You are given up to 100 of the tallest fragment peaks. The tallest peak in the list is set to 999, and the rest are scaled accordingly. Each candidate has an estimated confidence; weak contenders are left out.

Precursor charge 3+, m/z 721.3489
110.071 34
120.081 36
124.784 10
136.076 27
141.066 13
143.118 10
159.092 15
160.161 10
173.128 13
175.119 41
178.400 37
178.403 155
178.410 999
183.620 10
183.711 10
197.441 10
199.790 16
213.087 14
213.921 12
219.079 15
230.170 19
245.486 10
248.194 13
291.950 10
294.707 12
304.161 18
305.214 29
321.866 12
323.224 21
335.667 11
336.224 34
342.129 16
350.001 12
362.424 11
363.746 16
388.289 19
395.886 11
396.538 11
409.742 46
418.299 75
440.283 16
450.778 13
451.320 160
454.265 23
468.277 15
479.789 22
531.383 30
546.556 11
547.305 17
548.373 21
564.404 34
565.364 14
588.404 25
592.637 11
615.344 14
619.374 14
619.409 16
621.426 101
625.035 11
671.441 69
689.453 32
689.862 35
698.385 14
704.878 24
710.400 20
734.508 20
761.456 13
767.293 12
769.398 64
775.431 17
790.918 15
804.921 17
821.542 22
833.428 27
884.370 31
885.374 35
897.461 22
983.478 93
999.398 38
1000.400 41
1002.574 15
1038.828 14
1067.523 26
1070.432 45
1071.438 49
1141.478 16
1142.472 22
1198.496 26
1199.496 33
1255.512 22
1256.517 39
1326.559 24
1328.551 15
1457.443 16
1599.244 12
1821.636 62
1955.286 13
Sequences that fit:
1. [TMTpro]-LLGTM[Oxidation]AGGAADC[Carbamidomethyl]SFWER: almost certain
Formula: C87[13C]7H145N23[15N]2O29S2
Intensity explained: 20%
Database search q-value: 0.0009
Neutral mass: 2161.025 Da
Termini: one end was not made by the enzyme
Stretches of unproven order: C12-W15
Ion assignments: y1 (175.119) | y2 (304.161) | y6 (884.370) | y7 (999.398) | y8 (1070.432) | y9 (1141.478) | y10 (1198.496) | y11 (1255.512) | y12 (1326.559) | b1 (418.299) | b2 (531.383) | b3 (588.404) | b4 (689.453) | b4-18 (671.441) | Imm-F (120.081) | Imm-W (159.092) | whole tag (305.214) | y7+i (1000.400) | y8+i (1071.438) | y9+i (1142.472) | y10+i (1199.496)

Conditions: Organism(s): Homo sapiens. Sample conditions: strain: HCT116; material: cell lysate; extract: soluble fraction after 48-58 °C heat gradient; multiplexed treatments: water control, O-acetyl-ADP-ribose, ADP-ribose, nicotinamide, NAD, AMP (1 mM each). Peptides were generated by digestion with trypsin. Tandem mass spectra were obtained on Orbitrap Fusion Lumos by means of HCD fragmentation.